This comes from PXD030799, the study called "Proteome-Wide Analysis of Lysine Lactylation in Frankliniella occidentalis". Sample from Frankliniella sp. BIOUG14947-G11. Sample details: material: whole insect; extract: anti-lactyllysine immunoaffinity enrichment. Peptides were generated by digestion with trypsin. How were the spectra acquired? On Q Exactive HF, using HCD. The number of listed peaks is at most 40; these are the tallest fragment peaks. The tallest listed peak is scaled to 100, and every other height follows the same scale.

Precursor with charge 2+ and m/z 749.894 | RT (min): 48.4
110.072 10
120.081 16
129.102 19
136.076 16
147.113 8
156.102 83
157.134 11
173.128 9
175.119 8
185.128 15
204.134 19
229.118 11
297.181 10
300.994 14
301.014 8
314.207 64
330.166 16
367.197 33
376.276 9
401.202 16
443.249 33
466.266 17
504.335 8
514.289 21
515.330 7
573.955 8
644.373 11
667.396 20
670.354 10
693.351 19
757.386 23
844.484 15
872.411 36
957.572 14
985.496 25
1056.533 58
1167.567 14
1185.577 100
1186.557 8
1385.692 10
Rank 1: IK(+72.02)EAIDSGFVYGK, high
Molecular formula: C69H107N15O22
Monoisotopic mass: 1497.7715 Da
Backbone bonds with an ion: 11 of 12
Order not shown by the fragments: G8-F9
Fragment annotation: y1 = 147.113, y2 = 204.134, y3 = 367.197, y4 = 466.266, y6 = 670.354, y7 = 757.386, y8 = 872.411, y9 = 985.496, y10 = 1056.533, y11 = 1185.577, y12 = 1385.692, y12++ = 693.351, b2 = 314.207, b3 = 443.249, b4 = 514.289, y1-H2O = 129.102, y11-H2O = 1167.567, b2-NH3 = 297.181, AI-CO internal = 157.134, AI internal = 185.128, ID internal = 229.118, K(+72.02)E internal = 330.166, K(+72.02)EA internal = 401.202, immonium F = 120.081, immonium Y = 136.076